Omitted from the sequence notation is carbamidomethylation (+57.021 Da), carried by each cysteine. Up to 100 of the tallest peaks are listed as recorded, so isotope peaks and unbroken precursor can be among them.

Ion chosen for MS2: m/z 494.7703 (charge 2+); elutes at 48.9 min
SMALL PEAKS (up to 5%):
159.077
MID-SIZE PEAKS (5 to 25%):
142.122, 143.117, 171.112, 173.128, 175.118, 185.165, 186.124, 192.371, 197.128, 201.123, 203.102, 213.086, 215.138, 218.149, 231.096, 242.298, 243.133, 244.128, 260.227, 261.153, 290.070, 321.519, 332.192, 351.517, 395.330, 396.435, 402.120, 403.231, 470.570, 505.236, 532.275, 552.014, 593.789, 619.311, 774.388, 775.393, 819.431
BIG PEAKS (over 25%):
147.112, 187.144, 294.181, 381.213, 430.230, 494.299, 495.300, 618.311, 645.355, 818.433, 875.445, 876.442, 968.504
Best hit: ITELEAANK
Conf.: confident
Next best: none found
Modified residues: none | Monoisotopic mass: 987.5237 Da | Matched intensity: 30% | Bonds covered: 8 of 8 | Precursor neutral mass: 987.526 Da | Residues the ladder does not order: none
Interpreted peaks: 147.11 is y(1) | 187.14 is a(2) | 197.13 is b(2)-18 | 215.14 is b(2) | 244.13 is y(2)-17 | 261.15 is y(2) | 332.19 is y(3) | 403.23 is y(4) | 532.28 is y(5) | 645.36 is y(6) | 774.39 is y(7) | 875.45 is y(8) | 876.44 is y(8) 13C

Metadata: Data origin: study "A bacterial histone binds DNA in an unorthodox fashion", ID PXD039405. Conditions of this sample: organism: Bdellovibrio bacteriovorus; material: cells; extract: whole cell extract; method: Q Exactive, HCD, 120 min gradient. Protease used: trypsin. Fragment ions were generated by HCD.